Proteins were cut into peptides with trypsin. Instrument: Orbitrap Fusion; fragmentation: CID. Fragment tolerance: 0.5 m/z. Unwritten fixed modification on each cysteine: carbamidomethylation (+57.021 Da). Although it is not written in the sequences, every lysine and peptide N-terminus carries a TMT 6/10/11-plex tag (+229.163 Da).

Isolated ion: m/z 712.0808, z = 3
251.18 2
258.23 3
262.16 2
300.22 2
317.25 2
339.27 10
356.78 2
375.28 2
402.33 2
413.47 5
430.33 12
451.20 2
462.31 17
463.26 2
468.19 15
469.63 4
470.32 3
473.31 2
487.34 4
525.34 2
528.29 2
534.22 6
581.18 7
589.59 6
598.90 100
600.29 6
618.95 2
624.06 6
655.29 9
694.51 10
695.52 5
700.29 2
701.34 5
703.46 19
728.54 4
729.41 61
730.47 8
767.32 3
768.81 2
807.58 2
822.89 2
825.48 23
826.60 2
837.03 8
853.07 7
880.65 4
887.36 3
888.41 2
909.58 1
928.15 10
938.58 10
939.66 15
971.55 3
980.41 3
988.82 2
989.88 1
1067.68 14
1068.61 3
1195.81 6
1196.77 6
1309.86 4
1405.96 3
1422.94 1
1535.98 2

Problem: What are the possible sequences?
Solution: SIPAMPLQELILHSISR 0.99

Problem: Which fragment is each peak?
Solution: 729.41 (b5), 825.48 (y7), 703.46 (y12++), 462.31 (y4), 939.66 (b7), 1067.68 (y9 or b8), 430.33 (b2), 928.15 (b15-H2O++), 694.51 (y12-H2O++ or y6-H2O), 938.58 (y8), 655.29 (b10++ or y11++), 730.47 (b5 13C), 837.03 (b13++), 853.07 (y15++), 1196.77 (b9), 1195.81 (y10), 413.47 (y7++), 880.65 (b14++), 1309.86 (b10), 1405.96 (y12), 375.28 (y3), 317.25 (b1), 1535.98 (b12), 262.16 (y2), 402.33 (a2), 463.26 (y4 13C), 1422.94 (b11)

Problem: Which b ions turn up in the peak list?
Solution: b1, b2, b5, b7, b9, b10, b11, b12, b13 and b14.

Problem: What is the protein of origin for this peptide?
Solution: CDT1 Geminin-binding domain-containing protein (PAPYR_1409, A0ABQ8USV4), residues 22 to 38.

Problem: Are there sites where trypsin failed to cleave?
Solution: It has none.

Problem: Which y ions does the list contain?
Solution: y2, y3, y4, y7, y8, y10, y12 and y15.